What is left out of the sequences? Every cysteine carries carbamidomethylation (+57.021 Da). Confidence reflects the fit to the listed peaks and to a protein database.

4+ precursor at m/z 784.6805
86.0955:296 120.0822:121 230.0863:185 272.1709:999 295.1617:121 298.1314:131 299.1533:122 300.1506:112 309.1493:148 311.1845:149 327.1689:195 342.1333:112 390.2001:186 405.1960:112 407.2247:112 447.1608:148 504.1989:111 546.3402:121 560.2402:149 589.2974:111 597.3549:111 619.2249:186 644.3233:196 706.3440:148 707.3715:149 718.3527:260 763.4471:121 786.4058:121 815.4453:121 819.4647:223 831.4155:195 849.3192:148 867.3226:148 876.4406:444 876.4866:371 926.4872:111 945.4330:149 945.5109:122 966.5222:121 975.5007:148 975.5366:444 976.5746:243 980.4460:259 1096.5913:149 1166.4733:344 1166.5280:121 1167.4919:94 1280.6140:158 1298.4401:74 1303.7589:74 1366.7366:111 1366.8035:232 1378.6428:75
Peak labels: 86.0955: imm. L/I | 120.0822: imm. F | 272.1709: y2 | 390.2001: internal-IFE | 589.2974: b5 | 718.3527: b6 | 831.4155: b7 | 926.4872: b8-H2O | 1096.5913: y23 2+
Assignment: QEAIFELLGGITSPAEIPAGTILGLTVGDPR - low
Precursor neutral mass: 3134.693 Da

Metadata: organism=Homo sapiens. Sample details: material: induced pluripotent stem cells; strain: 32R1-P32. Peptides were generated by digestion with trypsin. Acquisition instrument: TripleTOF 5600.